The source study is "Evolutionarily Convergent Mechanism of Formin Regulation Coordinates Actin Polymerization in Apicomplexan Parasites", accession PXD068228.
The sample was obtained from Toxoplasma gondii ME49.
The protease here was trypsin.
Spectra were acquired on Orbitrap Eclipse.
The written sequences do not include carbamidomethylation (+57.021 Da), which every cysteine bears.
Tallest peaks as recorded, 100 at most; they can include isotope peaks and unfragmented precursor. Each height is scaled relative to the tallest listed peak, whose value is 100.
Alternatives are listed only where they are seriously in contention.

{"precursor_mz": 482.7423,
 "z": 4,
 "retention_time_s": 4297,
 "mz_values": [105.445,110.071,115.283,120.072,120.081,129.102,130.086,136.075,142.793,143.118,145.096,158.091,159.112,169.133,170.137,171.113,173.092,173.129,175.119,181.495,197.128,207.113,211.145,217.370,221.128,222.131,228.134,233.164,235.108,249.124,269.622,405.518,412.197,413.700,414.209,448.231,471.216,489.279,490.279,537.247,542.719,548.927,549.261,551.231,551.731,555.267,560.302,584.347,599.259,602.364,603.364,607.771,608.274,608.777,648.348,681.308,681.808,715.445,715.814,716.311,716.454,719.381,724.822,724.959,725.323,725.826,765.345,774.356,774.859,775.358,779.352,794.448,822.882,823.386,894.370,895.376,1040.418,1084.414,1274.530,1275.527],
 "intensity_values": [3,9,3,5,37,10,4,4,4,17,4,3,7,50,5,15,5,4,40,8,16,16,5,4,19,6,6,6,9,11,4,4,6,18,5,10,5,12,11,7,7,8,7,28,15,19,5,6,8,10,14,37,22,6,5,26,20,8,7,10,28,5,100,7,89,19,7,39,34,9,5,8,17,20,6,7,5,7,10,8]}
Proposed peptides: {"LGLPVSFLCDRDQHDR": "almost certain"}
Modifications: only the fixed ones | Chemical formula: C82H130N26O26S | Monoisotopic mass: 1926.9370 Da | Error: +1.6 ppm | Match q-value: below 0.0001 | Protein: Phosphodiesterase (TGME49_280410, A0A125YZR8) | Measured neutral mass: 1926.940 Da
Identified fragments:
y1	175.119
y4	555.267
y6++	413.700
y7++	471.216
y8++	551.231
y9++	607.771
y9+++	405.518
y10++	681.308
y11++	724.822
y12++	774.356
y13++	822.882
y13+++	548.927
b2	171.113
y1-NH3	158.091
y4-H2O	537.247
y4-NH3++	269.622
y8-NH3	1084.414
y8-NH3++	542.719
y9-NH3++	599.259
y11-H2O++	715.814
y11-NH3++	716.311
y12-H2O++	765.345
a2	143.118
PV-CO internal	169.133
PV internal	197.128
SF-CO internal	207.113
LP internal	211.145
SF internal	235.108
immonium H	110.071
immonium F	120.081
PV-CO internal M+1	170.137
y13+++ M+1	549.261
y8++ M+1	551.731
y9++ M+1	608.274
y9++ M+2	608.777
y10++ M+1	681.808
y11++ M+1	725.323
y11++ M+2	725.826
y12++ M+1	774.859
y12++ M+2	775.358
y13++ M+1	823.386